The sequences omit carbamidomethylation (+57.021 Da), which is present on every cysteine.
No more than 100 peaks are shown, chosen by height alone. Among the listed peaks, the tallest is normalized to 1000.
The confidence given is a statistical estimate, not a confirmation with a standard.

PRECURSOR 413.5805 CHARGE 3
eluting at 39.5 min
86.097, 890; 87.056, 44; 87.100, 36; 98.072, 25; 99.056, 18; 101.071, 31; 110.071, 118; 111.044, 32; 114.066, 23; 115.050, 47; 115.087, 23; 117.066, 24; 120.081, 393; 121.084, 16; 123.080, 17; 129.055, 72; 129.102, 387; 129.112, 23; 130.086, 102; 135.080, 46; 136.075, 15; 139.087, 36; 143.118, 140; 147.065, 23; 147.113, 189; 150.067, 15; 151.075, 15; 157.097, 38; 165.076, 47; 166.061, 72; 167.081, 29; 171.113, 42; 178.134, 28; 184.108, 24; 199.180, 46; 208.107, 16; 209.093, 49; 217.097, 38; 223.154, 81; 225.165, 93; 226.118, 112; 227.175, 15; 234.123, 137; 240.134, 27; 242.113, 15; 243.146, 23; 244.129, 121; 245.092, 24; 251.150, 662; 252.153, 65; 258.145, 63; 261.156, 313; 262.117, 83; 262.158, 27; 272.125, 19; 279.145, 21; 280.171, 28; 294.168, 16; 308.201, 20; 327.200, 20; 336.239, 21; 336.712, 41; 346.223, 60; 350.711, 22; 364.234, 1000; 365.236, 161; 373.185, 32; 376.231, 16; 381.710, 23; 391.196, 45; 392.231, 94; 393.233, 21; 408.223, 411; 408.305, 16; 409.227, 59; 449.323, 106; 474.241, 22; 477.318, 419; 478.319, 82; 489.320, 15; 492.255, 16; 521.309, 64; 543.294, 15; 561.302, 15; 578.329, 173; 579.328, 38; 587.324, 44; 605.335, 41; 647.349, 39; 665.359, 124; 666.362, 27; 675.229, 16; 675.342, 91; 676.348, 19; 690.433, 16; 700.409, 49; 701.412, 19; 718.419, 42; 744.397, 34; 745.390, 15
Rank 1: LHLIPSGIFNK
Conf.: high
Modifications: none
Elemental formula: C59H95N15O14
Calculated mass: 1237.7183 Da
Protein's organism: Pseudoramibacter alactolyticus
Measured neutral mass: 1237.720 Da
Peaks accounted for: imm L/I 86.097, imm N 87.056, imm L/I isotope 87.100, imm H 110.071, imm F 120.081, imm F isotope 121.084, y1-H2O 129.102, y1-NH3 130.086, int GI-CO 143.118, y1 147.113, int GI 171.113, int LI-CO 199.180, a2 223.154, int LI 227.175, int FN-CO 234.123, int SGI-H2O 240.134, int PSG 242.113, y2-H2O 243.146, y2-NH3 244.129, b2 251.150, b2 isotope 252.153, int SGI 258.145, y2 261.156, int FN 262.117, y2 isotope 262.158, a3 336.239, b3-H2O 346.223, b7-H2O++ 350.711, b3 364.234, b3 isotope 365.236, y7++ 381.710, y3-NH3 391.196, y3 408.223, y3 isotope 409.227, a4 449.323, b4 477.318, b4 isotope 478.319, y4 521.309, y5-NH3 561.302, y5 578.329, y5 isotope 579.328, y6-H2O 647.349, y6 665.359, y6 isotope 666.362, a7 690.433, b7-H2O 700.409, b7-H2O isotope 701.412, b7 718.419, y7-H2O 744.397, y7-NH3 745.390

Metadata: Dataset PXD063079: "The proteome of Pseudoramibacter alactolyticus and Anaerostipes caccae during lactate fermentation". The study covers Anaerostipes caccae and Pseudoramibacter alactolyticus. The sample: material: cells; time: mid-exponential phase. The sample was digested using trypsin. How were the spectra acquired? On Q Exactive, using HCD.